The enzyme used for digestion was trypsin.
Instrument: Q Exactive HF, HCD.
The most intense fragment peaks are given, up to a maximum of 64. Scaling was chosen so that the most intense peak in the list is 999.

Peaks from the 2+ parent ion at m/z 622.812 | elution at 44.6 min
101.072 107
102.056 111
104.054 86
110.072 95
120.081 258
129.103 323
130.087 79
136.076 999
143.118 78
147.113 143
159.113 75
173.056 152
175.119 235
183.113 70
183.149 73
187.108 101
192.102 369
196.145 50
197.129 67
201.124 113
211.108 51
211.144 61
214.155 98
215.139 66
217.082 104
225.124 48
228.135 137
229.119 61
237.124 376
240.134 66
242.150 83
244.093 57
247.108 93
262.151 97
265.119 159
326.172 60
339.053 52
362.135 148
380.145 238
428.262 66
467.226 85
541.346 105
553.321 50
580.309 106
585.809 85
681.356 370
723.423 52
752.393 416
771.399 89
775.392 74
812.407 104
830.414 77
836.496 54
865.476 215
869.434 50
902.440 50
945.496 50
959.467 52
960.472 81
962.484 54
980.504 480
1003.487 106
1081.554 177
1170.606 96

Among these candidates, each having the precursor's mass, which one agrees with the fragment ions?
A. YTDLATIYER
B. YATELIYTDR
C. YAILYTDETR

The answer is A, YTDLATIYER. The b and y ion matches total 10 for A, 2 for B and 2 for C.

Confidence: very strong
Peak identities: 136.076 immonium Y, 980.504 y8, 752.393 y6, 237.124 a2, 681.356 y5, 380.145 b3, 175.119 y1, 865.476 y7, 1081.554 y9, 265.119 b2, 362.135 b3-18, 201.124 internal DL-28, 102.056 immonium E, 580.309 y4, 217.082 internal TD, 247.108 b2-18, 467.226 y3, 197.129 internal TI-18, 215.139 internal TI, 229.119 internal DL